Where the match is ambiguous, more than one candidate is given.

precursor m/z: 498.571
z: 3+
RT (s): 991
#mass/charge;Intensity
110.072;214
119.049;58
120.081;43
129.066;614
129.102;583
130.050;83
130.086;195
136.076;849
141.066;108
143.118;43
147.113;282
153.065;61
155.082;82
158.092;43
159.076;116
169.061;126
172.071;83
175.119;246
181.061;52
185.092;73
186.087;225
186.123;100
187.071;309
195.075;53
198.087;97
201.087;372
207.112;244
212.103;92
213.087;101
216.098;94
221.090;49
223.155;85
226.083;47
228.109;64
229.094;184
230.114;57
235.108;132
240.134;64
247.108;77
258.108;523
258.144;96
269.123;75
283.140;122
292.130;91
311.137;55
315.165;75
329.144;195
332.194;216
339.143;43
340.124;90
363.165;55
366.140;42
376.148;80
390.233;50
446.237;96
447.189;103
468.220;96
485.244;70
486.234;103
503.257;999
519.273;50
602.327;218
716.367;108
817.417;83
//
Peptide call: AGEAYGQTNVGNGQK (99%)
Modifications: none | Monoisotopic mass: 1492.6906 Da | Intensity explained: 74% | Organism: Priestia megaterium | Observed mass: 1492.691 Da | Order not fixed by the main ion series: A1-G2, Y5-Q7, G13-Q14
Assigned peaks: b2 (129.066), y1-H2O (129.102), y1-NH3 (130.086), imm(Y) (136.076), y1 (147.113), int. GQ-CO (158.092), int. GE-CO (159.076), int. GE-H2O (169.061), int. GN (172.071), int. GQ (186.087), int. GE (187.071), int. TN-H2O (198.087), int. EA (201.087), int. AY-CO (207.112), int. TN (216.098), int. GNG (229.094), a3 (230.114), int. AY (235.108), b3 (258.108), y2-NH3 (258.144), int. AYG (292.130), b4-H2O (311.137), y3-NH3 (315.165), b4 (329.144), y3 (332.194), y4 (446.237), y5-NH3 (486.234), y5 (503.257), y6 (602.327), y7 (716.367), y8 (817.417)

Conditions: Derived from Priestia megaterium NBRC 15308 = ATCC 14581. Conditions of this sample: strain: NBRC 15308 (ATCC 14581). Proteins were subjected to digestion with trypsin. Which instrument? Q Exactive.